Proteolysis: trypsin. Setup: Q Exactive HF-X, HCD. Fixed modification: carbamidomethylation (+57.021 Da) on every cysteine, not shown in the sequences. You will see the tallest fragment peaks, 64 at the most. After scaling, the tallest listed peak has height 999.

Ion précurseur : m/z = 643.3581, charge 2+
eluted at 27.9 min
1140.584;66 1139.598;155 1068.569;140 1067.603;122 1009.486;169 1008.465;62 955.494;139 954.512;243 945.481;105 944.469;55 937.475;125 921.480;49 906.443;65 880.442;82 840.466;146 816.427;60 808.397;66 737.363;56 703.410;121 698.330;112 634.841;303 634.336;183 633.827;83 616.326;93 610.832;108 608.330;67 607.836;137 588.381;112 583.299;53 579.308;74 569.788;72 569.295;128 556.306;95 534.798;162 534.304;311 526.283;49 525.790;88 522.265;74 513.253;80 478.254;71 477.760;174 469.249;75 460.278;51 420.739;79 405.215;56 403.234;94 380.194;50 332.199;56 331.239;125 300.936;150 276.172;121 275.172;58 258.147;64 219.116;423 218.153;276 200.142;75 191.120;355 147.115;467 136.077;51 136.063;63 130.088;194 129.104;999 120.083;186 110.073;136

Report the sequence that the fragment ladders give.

The precursor m/z of 643.3581 at charge 2+ translates to a neutral mass of 1284.702 Da.

y series, C-terminal end first, starting from the mass of water plus a proton (19.018):
y1 147.115: +128.097 = K
y2 218.153: +71.038 = A
y3 331.239: +113.086 = L/I
y4 460.278: +129.039 = E
y5 588.381: +128.103 = K
y6 703.410: +115.029 = D
y7 840.466: +137.056 = H
y8 954.512: +114.046 = N
y9 1067.603: +113.091 = L/I
MH+ - last y ion: 218.11 = possibly A + F

b ions in order from the N-terminus, measured from a proton (1.007):
b2 219.116: +218.109 = possibly A + F
b3 332.199: +113.083 = L/I
b5 583.299: +251.100 = possibly H + N
b6 698.330: +115.031 = D
b ion 1068.569: +370.239 = a gap of unknown composition
b ion 1139.598: +71.029 = A
(MH+ - H2O) less the final b ion: 128.10 = K

These steps get as far as <218.109>LNHDKELAK, leaving the gaps open. Mass does not tell L from I, so L stands for either.

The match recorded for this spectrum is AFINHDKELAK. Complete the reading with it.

218.109: AF, 218.106 by calculation
Its calculated mass is 1284.683 Da, and the precursor gives 1284.702.

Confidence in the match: 0.99
Matched peaks: Imm-H at 110.07; Imm-F at 120.08; y(1)-H2O at 129.10; y(1)-NH3 at 130.09; y(1) at 147.12; a(2) at 191.12; y(2)-H2O at 200.14; y(2) at 218.15; b(2) at 219.12; int. KE at 258.15; y(3) at 331.24; b(3) at 332.20; y(7)++ at 420.74; y(4) at 460.28; y(8)-NH3++ at 469.25; y(8)++ at 477.76; y(9)-NH3++ at 525.79; y(9)++ at 534.30; b(5) at 583.30; y(5) at 588.38; y(10)++ at 607.84; prec-NH3++ at 634.84; b(6) at 698.33; y(6) at 703.41; y(7) at 840.47; y(8)-NH3 at 937.48; y(8) at 954.51; y(9) at 1067.60; b(9) at 1068.57; b(10) at 1139.60
Probably mixed in: FKETM[+15.9949]IDQGAK (2+), giving y(3) at 275.17; b(2) at 276.17; y(4) at 403.23; b(3) at 405.22; b(8) at 1009.49